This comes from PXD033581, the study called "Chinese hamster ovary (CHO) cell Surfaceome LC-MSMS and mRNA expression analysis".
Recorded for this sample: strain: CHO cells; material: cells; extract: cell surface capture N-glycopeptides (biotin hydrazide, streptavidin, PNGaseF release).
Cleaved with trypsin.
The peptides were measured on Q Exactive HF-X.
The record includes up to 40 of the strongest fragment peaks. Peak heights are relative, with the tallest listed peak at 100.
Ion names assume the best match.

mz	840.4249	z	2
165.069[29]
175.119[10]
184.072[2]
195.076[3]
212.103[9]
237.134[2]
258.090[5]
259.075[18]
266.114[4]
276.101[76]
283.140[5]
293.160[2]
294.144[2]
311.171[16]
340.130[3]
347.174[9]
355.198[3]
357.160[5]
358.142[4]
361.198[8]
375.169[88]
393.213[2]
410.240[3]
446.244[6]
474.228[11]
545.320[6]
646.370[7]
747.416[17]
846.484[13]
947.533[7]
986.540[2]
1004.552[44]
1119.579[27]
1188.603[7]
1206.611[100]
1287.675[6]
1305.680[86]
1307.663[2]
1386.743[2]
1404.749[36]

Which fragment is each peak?
175.12 = y(1), 212.10 = b(2)-64, 258.09 = b(2)-18, 259.08 = b(2)-17, 276.10 = b(2), 311.17 = b(3)-64, 347.17 = a(3), 357.16 = b(3)-18, 358.14 = b(3)-17, 361.20 = y(2), 375.17 = b(3), 410.24 = b(4)-64, 545.32 = y(4), 646.37 = y(5), 747.42 = y(6), 846.48 = y(7), 947.53 = y(8), 986.54 = y(9)-18, 1004.55 = y(9), 1119.58 = y(10), 1188.60 = y(11)-18, 1206.61 = y(11), 1287.68 = y(12)-18, 1305.68 = y(12), 1386.74 = y(13)-18, 1404.75 = y(13)

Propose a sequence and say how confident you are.
M[Oxidation]QVVSN[Deamidated]GTVTTALWR 99%

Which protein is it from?
Solute carrier family 12 member 7 isoform X3 (Slc12a7, A0A8C2M7G0), residues 326 to 340 (not unique: other genes encoding it, 1).

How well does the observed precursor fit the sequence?
Referenced to the computed m/z of 840.4247, the error is +0.2 ppm.

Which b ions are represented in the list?
b2 and b3.

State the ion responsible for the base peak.
The ion y(11) gives the peak at m/z 1206.611; it corresponds to the last 11 residues (SNGTVTTALWR), charge 1+.